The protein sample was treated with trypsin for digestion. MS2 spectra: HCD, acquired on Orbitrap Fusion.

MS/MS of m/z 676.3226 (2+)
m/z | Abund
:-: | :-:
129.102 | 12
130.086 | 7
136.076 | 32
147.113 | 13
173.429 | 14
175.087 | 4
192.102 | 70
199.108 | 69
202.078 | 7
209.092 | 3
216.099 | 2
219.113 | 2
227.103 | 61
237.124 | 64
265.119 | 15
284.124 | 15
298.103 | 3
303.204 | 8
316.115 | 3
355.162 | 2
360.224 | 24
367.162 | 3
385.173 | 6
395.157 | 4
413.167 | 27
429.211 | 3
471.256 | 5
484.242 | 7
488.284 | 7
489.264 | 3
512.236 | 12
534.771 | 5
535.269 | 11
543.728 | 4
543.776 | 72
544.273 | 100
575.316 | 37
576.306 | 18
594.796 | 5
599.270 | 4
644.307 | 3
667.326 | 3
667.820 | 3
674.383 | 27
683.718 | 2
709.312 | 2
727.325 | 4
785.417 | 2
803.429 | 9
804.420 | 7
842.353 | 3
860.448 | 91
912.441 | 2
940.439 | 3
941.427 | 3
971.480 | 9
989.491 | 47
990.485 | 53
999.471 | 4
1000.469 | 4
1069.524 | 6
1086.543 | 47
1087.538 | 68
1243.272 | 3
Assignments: nothing assigned
Peptide: no peptide assigned